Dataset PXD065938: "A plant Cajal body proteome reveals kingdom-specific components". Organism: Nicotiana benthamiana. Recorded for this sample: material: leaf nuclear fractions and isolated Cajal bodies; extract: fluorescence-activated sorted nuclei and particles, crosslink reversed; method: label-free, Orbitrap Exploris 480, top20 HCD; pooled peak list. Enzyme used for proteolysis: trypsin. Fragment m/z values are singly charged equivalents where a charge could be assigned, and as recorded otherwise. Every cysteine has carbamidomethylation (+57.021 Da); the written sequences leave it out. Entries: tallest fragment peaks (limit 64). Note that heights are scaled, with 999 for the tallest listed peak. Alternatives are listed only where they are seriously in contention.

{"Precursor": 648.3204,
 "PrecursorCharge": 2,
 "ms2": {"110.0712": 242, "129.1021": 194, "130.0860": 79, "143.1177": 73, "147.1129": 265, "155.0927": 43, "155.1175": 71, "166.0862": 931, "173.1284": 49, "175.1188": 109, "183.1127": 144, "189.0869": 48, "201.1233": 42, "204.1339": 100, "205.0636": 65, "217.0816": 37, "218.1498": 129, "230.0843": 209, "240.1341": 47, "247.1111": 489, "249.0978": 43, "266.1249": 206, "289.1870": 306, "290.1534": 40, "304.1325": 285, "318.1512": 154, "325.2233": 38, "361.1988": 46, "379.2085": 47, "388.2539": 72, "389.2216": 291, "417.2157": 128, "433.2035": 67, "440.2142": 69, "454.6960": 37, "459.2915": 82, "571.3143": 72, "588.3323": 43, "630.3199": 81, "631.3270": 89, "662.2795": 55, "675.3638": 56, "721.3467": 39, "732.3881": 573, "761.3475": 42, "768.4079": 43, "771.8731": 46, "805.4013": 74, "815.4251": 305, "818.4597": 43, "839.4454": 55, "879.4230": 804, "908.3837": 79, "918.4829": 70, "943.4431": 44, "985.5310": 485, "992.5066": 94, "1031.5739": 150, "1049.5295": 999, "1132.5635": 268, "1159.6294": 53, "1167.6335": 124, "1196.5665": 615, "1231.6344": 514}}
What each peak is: 1049.5295 -> y11, 879.4230 -> y9, 1196.5665 -> y12, 732.3881 -> y8, 247.1111 -> b2, 985.5310 -> y11-CH4SO, 289.1870 -> y3, 815.4251 -> y9-CH4SO, 389.2216 -> a4, 304.1325 -> b3, 1132.5635 -> y12-CH4SO, 147.1129 -> y1, 129.1021 -> y1-H2O, 183.1127 -> b2-CH4SO, 218.1498 -> y2, 417.2157 -> b4, 992.5066 -> y10, 459.2915 -> y5, 130.0860 -> y1-NH3, 908.3837 -> b9, 388.2539 -> y4, 440.2142 -> y9 2+, 205.0636 -> int(M[+15.9949]G), 675.3638 -> y7, 189.0869 -> int(SE-CO), 240.1341 -> b3-CH4SO, 588.3323 -> y6, 201.1233 -> y2-NH3, 217.0816 -> int(SE)
Peptide call: VM[+15.9949]GIM[+15.9949]GSEAVAAK
Probability correct: 0.99
Other contenders: none found
Chemical formula: C53H94N14O19S2
Bonds covered: 12 of 12
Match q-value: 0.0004
Precursor neutral mass: 1294.626 Da